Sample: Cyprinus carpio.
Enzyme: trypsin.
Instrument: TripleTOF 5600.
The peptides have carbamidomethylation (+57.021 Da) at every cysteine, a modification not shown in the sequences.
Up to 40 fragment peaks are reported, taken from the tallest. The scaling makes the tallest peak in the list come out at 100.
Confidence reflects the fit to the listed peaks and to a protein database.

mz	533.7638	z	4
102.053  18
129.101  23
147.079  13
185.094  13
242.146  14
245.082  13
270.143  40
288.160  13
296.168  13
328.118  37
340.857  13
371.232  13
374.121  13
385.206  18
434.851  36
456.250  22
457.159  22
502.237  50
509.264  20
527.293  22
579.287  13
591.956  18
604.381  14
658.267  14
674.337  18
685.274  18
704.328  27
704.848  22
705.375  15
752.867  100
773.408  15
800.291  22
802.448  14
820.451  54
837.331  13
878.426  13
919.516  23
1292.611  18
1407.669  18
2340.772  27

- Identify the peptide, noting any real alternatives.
  SSIAPATPDDEEVDTSNKKK - 99%

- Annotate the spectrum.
  m/z 604.381: y5
m/z 820.451: y7
m/z 919.516: y8
m/z 1292.611: y11
m/z 1407.669: y12
m/z 704.328: y12++
m/z 752.867: y13++
m/z 502.237: y13+++
m/z 591.956: y16+++
m/z 288.160: b3
m/z 456.250: b5
m/z 527.293: b6
m/z 802.448: y7-H2O
m/z 878.426: y16-H2O++
m/z 270.143: b3-H2O
m/z 509.264: b6-H2O
m/z 147.079: a2
m/z 374.121: DEE internal
m/z 457.159: PDDE internal
m/z 685.274: PDDEEV internal

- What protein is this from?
  Macrophage-capping protein (A0A8C2PS22), residues 261 to 280; the same sequence is also encoded elsewhere (other genes: 24).

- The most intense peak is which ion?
  Peak m/z 752.867 -> y13++: the last 13 residues (PDDEEVDTSNKKK), charge 2+.